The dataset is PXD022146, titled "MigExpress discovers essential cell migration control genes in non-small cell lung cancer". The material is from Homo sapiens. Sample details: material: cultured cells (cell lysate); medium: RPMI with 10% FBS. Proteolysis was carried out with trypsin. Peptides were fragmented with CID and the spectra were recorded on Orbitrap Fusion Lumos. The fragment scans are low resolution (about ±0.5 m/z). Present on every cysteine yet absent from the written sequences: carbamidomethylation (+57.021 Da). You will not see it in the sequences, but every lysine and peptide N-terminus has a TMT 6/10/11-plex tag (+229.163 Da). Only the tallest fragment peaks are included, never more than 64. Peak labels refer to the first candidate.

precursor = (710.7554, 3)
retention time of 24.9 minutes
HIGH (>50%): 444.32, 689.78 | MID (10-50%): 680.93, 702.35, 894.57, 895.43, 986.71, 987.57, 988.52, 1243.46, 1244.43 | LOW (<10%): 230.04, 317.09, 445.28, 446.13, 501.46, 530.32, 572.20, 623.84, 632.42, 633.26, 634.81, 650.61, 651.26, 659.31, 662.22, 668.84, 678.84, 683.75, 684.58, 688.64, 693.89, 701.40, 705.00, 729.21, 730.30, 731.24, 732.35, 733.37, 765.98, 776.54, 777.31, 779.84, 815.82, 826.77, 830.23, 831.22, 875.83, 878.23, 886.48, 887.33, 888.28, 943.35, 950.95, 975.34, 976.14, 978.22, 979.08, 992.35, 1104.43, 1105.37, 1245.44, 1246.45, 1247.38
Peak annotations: 733.37: y2; 887.33: y4; 444.32: y4++; 779.84: y10++; 894.57: y13++; 572.20: b4; 701.40: b5; 830.23: b6; 943.35: b7; 1243.46: b10; 831.22: b6 isotope; 1244.43: b10 isotope
Top hit: LSAAEEIQGDGPKK
Match confidence: very high
Alternative assignments: none
Calculated monoisotopic mass: 2129.2301 Da; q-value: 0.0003; Source protein: Protein PAT1 homolog 1 (PATL1, Q86TB9); Organism: Homo sapiens; Observed mass: 2129.244 Da